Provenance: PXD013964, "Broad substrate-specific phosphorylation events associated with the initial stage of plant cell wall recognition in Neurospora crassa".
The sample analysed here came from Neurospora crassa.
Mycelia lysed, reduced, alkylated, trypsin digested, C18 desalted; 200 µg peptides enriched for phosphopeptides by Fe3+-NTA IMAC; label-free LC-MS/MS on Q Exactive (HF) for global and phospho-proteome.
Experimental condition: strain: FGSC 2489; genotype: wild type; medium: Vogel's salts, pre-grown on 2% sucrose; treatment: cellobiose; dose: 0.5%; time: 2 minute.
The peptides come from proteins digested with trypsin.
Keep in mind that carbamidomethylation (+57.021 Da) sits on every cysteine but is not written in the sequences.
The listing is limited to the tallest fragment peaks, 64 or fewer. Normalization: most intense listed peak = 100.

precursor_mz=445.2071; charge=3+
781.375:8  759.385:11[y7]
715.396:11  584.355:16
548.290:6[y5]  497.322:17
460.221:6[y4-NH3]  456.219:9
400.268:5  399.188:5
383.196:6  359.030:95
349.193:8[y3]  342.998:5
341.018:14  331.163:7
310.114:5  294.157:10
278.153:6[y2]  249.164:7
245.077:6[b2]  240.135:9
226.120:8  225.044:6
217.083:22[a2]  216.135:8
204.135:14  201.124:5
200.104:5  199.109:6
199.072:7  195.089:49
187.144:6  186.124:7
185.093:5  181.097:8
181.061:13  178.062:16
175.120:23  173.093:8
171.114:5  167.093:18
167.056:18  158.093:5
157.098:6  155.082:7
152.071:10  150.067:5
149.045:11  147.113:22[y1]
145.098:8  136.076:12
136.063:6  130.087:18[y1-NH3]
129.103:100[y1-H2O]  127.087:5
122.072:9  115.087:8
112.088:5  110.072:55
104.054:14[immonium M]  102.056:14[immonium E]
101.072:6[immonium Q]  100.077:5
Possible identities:
1) DESKDPNAQAMK - fairly high, 90%
Theoretical neutral mass: 1332.5980 Da
Intensity explained: 28%
Protein's organism: Neurospora crassa
Measured neutral mass: 1332.599 Da